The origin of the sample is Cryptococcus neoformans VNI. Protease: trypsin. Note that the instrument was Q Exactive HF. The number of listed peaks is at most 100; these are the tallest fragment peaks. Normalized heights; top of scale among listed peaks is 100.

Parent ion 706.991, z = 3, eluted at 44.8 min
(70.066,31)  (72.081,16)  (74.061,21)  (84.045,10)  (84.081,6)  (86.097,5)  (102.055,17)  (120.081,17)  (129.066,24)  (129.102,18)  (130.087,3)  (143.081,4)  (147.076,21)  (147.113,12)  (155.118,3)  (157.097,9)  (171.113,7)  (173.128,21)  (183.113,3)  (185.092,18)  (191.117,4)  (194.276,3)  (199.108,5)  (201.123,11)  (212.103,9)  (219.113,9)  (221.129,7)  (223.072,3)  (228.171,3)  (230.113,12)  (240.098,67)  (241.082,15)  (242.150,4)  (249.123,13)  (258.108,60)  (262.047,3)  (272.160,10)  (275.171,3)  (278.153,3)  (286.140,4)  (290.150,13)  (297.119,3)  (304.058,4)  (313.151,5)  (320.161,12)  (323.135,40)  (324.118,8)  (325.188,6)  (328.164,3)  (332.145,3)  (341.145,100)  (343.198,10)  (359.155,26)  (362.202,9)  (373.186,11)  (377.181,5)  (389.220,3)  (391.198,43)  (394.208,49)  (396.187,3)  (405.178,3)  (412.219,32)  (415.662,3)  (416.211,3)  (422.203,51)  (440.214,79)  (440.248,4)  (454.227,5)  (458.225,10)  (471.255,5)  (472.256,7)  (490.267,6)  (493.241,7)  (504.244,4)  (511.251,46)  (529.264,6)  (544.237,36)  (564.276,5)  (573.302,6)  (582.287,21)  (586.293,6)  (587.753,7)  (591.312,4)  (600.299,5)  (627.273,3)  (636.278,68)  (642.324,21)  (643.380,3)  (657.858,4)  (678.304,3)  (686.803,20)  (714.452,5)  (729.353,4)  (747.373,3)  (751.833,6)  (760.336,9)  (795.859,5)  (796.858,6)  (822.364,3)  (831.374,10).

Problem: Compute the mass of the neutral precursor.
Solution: 2117.951 Da, the result of (m/z minus 1.00728) times 3.

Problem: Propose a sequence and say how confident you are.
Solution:
1) EQTVAAFTPSPSDSDSHSQK (99%)

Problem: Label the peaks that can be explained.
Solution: [(70.066, "imm(P)"), (72.081, "imm(V)"), (74.061, "y1(2+)"), (84.045, "imm(E-18)"), (84.081, "imm(K-17)"), (102.055, "a1"), (120.081, "imm(F)"), (129.102, "y1-18"), (130.087, "y1-17"), (143.081, "int(AA)"), (147.113, "y1"), (157.097, "int(PS-28)"), (171.113, "int(VA)"), (173.128, "int(TV-28)"), (183.113, "int(TV-18)"), (185.092, "int(PS)"), (191.117, "int(AF-28)"), (199.108, "int(TP)"), (201.123, "int(TV)"), (219.113, "int(AF)"), (221.129, "int(FT-28)"), (230.113, "a2"), (240.098, "b2-18"), (241.082, "b2-17"), (242.150, "int(VAA)"), (249.123, "int(FT)"), (258.108, "b2"), (272.160, "int(TVA)"), (275.171, "y2"), (286.140, "int(TPS)"), (290.150, "int(AAF)"), (320.161, "int(AFT)"), (341.145, "b3-18"), (343.198, "int(TVAA)"), (359.155, "b3"), (362.202, "y3"), (389.220, "int(VAAF)"), (391.198, "int(AAFT)"), (440.214, "b4-18"), (458.225, "b4"), (511.251, "b5-18"), (529.264, "b5"), (544.237, "y10(2+)"), (582.287, "b6-18"), (586.293, "y5"), (587.753, "y11(2+)"), (600.299, "b6"), (627.273, "y12-18(2+)"), (636.278, "y12(2+)"), (686.803, "y13(2+)"), (729.353, "b7-18"), (747.373, "b7"), (760.336, "y14(2+)"), (795.859, "y15(2+)"), (822.364, "y16-18(2+)"), (831.374, "y16(2+)")]

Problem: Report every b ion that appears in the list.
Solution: b2, b3, b4, b5, b6 and b7.